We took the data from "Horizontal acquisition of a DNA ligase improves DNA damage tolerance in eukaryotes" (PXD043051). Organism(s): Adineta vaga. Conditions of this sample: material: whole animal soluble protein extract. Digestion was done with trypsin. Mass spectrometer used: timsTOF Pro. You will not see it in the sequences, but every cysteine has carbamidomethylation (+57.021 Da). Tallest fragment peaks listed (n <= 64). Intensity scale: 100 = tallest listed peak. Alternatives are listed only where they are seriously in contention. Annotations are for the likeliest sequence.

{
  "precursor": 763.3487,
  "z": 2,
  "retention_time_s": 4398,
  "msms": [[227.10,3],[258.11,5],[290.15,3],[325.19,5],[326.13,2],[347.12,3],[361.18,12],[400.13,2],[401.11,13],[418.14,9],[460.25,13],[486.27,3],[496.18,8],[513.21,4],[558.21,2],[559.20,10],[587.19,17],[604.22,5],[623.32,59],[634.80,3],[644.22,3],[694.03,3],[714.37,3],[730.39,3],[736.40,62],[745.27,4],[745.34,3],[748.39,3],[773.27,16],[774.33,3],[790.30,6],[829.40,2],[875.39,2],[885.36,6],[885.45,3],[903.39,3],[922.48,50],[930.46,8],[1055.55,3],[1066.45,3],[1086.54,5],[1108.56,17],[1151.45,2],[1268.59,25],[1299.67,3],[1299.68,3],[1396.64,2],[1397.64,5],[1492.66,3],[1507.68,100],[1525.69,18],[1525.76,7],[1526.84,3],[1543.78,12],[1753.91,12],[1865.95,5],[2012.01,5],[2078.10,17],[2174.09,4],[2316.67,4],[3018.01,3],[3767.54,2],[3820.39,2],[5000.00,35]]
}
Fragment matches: 290.15 [y2 +DR], 361.18 [y3 +A], 460.25 [y4 +V], 623.32 [y5 +Y], 736.40 [y6 +L], 922.48 [y7 +W], 1108.56 [y8 +W], 1268.59 [y9 +C], 634.80 [y9 2+], 1397.64 [y10 +E], 258.11 [b2 +QE], 418.14 [b3 +C], 604.22 [b4 +W], 790.30 [b5 +W], 903.39 [b6 +L], 1066.45 [b7 +Y], 400.13 [b3-H2O], 401.11 [b3-NH3], 587.19 [b4-NH3], 773.27 [b5-NH3], 875.39 [a6], 1525.69 [p], 347.12 [int CW]
Top candidate: QECWWLYVADR [99%]
Mods: only the fixed ones
Monoisotopic mass: 1524.6820 Da
Intensity explained: 53%
Residues whose order the peaks leave open: D10-R11
Further peaks fit a co-eluting peptide: ILTIGVTDLDPDVR [z=2] - 486.27 [y4], 829.40 [y7], 930.46 [y8], 1086.54 [y10]